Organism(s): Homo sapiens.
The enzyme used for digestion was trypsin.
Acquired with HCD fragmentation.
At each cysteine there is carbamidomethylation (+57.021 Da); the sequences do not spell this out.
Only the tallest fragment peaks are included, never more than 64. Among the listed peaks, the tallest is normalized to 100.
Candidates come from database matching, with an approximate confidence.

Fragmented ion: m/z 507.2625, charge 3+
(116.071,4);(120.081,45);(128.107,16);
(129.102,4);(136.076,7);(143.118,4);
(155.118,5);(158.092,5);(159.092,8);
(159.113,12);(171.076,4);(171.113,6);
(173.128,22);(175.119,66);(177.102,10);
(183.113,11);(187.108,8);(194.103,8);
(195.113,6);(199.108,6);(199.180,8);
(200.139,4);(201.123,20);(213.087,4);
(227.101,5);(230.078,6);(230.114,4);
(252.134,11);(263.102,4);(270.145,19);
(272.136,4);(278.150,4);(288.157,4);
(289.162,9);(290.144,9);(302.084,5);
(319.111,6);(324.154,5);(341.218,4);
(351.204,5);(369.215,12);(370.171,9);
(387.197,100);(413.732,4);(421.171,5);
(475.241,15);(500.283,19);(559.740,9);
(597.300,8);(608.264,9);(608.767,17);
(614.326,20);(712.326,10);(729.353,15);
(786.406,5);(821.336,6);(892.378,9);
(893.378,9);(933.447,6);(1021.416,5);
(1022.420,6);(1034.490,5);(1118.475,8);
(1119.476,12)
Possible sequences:
#1 VTSVVTGFN[Deamidated]NLPDR (confidence 98%)
Modified residues: deamidation on N9
Theoretical neutral mass: 1518.7678 Da
Share of listed intensity explained: 63%
Protein: N-acetyllactosaminide beta-1,3-N-acetylglucosaminyltransferase 2 (B3GNT2, Q9NY97)
Position in protein: 102-115
Precursor neutral mass: 1518.766 Da
Residues the ladder does not order: V1-T2, G7-F8
Peak assignments:
imm F 120.081
y1-NH3 158.092
int SV-CO 159.113
a2 173.128
y1 175.119
b2-H2O 183.113
int SV 187.108
y3++ 194.103
b2 201.123
int PD 213.087
int N[Deamidated]N 230.078
int FN[Deamidated] 263.102
b3-H2O 270.145
y2-H2O 272.136
b3 288.157
y2 290.144
b4-H2O 369.215
y3-NH3 370.171
y3 387.197
int TGFN[Deamidated] 421.171
y4 500.283
y5-NH3 597.300
y5 614.326
y6-NH3 712.326
y6 729.353
y8 933.447
y9 1034.490